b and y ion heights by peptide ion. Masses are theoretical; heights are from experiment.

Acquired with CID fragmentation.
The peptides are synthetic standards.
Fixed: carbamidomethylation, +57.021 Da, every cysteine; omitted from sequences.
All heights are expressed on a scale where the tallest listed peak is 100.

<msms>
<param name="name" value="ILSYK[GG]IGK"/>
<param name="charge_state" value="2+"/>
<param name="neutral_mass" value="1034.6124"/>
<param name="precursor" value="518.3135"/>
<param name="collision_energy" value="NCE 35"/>
<masses>147.113 204.134 227.175 314.207 317.218 405.229 416.750 445.261 461.771 477.271 559.356 719.409 722.420 809.452 832.493 889.514 922.536</masses>
<heights>2 5 21 4 9 10 2 2 22 3 8 6 10 100 8 6 6</heights>
<ann>"y1+" "y2+" "b2+" "b3+" "y3+" "y6++" "b6++" "b7++" "y7++" "b4+" "y4+" "b5+" "y5+" "y6+" "b6+" "b7+" "y7+"</ann>
</msms>

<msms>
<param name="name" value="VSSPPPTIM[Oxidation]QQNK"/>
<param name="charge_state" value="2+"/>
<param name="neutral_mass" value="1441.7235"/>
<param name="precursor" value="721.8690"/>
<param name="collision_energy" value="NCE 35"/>
<masses>536.776 585.303 628.819 664.308 672.335 779.430 975.493 1072.546 1169.598</masses>
<heights>5 100 32 5 2 2 6 7 2</heights>
<ann>"y9++" "y10++" "y11++" "y5+" "y12++" "b8+" "y8+" "y9+" "y10+"</ann>
</msms>

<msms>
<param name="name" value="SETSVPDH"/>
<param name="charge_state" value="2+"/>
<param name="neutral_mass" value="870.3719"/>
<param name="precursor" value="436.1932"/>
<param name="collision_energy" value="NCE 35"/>
<masses>217.082 318.130 328.156 368.156 392.677 405.162 467.225 504.230 554.257 655.305</masses>
<heights>52 15 9 49 1 7 11 20 24 100</heights>
<ann>"b2+" "b3+" "y6++" "y3+" "y7++" "b4+" "y4+" "b5+" "y5+" "y6+"</ann>
</msms>

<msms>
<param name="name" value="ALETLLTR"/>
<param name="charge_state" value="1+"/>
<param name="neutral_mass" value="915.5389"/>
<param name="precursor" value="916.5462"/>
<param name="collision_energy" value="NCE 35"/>
<masses>276.167 314.171 389.251 415.219 502.335 528.303 603.382 641.387 732.425 742.435 845.509</masses>
<heights>1 1 4 9 5 13 100 9 6 20 2</heights>
<ann>"y2+" "b3+" "y3+" "b4+" "y4+" "b5+" "y5+" "b6+" "y6+" "b7+" "y7+"</ann>
</msms>

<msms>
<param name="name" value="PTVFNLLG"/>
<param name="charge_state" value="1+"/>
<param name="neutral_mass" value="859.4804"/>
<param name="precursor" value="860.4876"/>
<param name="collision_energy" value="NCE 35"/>
<masses>302.207 445.245 559.287 672.372 785.456</masses>
<heights>1 5 14 71 100</heights>
<ann>"y3+" "b4+" "b5+" "b6+" "b7+"</ann>
</msms>

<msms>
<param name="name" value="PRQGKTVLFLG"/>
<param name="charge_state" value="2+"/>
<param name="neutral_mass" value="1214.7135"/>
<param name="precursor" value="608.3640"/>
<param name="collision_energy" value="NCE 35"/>
<masses>254.161 334.696 336.192 382.220 384.230 417.758 439.241 440.772 449.276 514.306 548.344 559.838 567.336 570.848 668.384 767.452 880.536 962.567 1027.605</masses>
<heights>5 3 2 3 3 2 3 19 4 72 12 2 11 100 3 16 29 1 5</heights>
<ann>"b2+" "b6++" "y3+" "b3+" "b7++" "y8++" "b4+" "b8++" "y4+" "b9++" "y5+" "y10++" "b5+" "b10++" "b6+" "b7+" "b8+" "y9+" "b9+"</ann>
</msms>

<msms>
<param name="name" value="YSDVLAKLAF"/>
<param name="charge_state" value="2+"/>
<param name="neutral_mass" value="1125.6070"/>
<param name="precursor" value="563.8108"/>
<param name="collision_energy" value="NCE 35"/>
<masses>166.086 237.123 251.103 350.207 366.130 381.250 389.211 438.763 445.753 465.198 478.302 481.271 549.340 578.282 649.319 662.424 761.492 777.414 876.519 890.498 961.535 963.551</masses>
<heights>23 12 11 6 19 4 2 2 3 31 28 87 66 18 23 74 14 15 28 22 100 6</heights>
<ann>"y1+" "y2+" "b2+" "y3+" "b3+" "y7++" "b7++" "y8++" "b8++" "b4+" "y4+" "b9++" "y5+" "b5+" "b6+" "y6+" "y7+" "b7+" "y8+" "b8+" "b9+" "y9+"</ann>
</msms>

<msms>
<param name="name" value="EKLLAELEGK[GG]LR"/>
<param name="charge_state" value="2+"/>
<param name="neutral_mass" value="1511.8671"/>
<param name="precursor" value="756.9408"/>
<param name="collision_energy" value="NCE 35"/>
<masses>258.145 288.203 342.700 371.229 399.242 415.248 463.763 484.313 492.274 515.288 530.341 555.350 571.830 587.362 613.343 628.372 669.885 684.393 692.420 716.405 797.477 829.489 926.519 958.532 983.541 1029.569 1142.653 1225.679 1255.737 1338.763</masses>
<heights>12 16 1 31 3 1 1 22 2 4 21 18 4 99 2 14 4 18 25 80 18 69 26 90 7 100 58 10 36 11</heights>
<ann>"b2+" "y2+" "b6++" "b3+" "b7++" "y6++" "b8++" "b4+" "b9++" "y8++" "y3+" "b5+" "y9++" "y4+" "b10++" "y10++" "b11++" "b6+" "y11++" "y5+" "b7+" "y6+" "b8+" "y7+" "b9+" "y8+" "y9+" "b10+" "y10+" "b11+"</ann>
</msms>

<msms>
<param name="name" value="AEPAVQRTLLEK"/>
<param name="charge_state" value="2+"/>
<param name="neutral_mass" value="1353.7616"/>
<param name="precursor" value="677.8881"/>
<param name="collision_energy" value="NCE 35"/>
<masses>276.155 389.239 577.848 642.370 752.405 759.472 887.531 966.537 986.599 1079.621 1154.689 1208.663</masses>
<heights>2 2 100 1 1 2 3 4 2 6 4 6</heights>
<ann>"y2+" "y3+" "y10++" "y11++" "b7+" "y6+" "y7+" "b9+" "y8+" "b10+" "y10+" "b11+"</ann>
</msms>

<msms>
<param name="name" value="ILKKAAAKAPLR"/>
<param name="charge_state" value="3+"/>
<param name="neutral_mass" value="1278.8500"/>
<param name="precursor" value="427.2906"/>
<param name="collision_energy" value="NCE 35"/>
<masses>175.119 193.132 227.175 228.650 242.186 288.203 292.698 313.223 328.216 348.742 355.270 363.735 385.256 399.253 412.789 448.308 456.293 463.301 483.365 496.834 527.348 553.376 554.402 583.890 584.388 625.440 655.425 696.477 726.462 797.499</masses>
<heights>9 2 7 3 2 2 3 1 3 6 13 5 37 14 31 16 31 30 2 2 93 9 9 41 100 2 1 4 3 3</heights>
<ann>"y1+" "y3++" "b2+" "y4++" "b4++" "y2+" "y5++" "b6++" "y6++" "b7++" "b3+" "y7++" "y3+" "y8++" "b8++" "b9++" "y4+" "y9++" "b4+" "b10++" "y10++" "b11++" "b5+" "y11++" "y5+" "b6+" "y6+" "b7+" "y7+" "y8+"</ann>
</msms>

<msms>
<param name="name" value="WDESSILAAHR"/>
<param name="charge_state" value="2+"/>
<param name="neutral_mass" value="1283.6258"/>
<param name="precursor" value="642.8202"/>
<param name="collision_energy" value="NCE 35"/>
<masses>302.114 312.178 340.714 383.215 384.230 427.746 431.156 454.252 492.267 518.188 549.781 555.764 567.336 605.220 680.420 718.304 767.452 831.388 854.484 902.425 973.463 983.527 1098.554 1110.521</masses>
<heights>8 33 1 26 4 4 10 46 25 7 15 4 100 7 27 75 24 7 29 7 4 22 8 10</heights>
<ann>"b2+" "y2+" "y6++" "y3+" "y7++" "y8++" "b3+" "y4+" "y9++" "b4+" "y10++" "b10++" "y5+" "b5+" "y6+" "b6+" "y7+" "b7+" "y8+" "b8+" "b9+" "y9+" "y10+" "b10+"</ann>
</msms>